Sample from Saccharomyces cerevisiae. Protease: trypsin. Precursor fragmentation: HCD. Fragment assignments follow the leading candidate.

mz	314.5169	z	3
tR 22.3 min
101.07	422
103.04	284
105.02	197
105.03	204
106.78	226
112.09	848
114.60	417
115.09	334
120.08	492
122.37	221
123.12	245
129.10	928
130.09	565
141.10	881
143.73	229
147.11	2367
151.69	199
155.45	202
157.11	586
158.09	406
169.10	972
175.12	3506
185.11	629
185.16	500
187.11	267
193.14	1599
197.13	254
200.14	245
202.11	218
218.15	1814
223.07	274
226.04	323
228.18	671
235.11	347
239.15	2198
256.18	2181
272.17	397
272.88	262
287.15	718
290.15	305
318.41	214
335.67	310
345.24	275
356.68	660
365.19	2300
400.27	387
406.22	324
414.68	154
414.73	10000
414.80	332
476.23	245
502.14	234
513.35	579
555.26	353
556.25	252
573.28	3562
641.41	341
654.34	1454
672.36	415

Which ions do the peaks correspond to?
[(175.12, "y1"), (290.15, "y2"), (476.23, "y3"), (573.28, "y4"), (287.15, "y4^2"), (365.19, "y5^2"), (414.73, "y6^2"), (157.11, "y1-H2O"), (158.09, "y1-NH3"), (555.26, "y4-H2O"), (556.25, "y4-NH3"), (356.68, "y5-NH3^2"), (406.22, "y6-NH3^2"), (185.16, "a2"), (228.18, "VR-CO internal"), (256.18, "VR internal"), (112.09, "imm(R-NH3)")]

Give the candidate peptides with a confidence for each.
1. LVRPWDR, 0.99

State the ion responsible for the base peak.
The ion y6^2 gives the peak at m/z 414.73; it corresponds to the last 6 residues (VRPWDR), charge 2+.

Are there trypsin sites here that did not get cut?
None.

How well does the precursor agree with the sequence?
With a calculated m/z of 314.5154, the error comes to +4.9 ppm.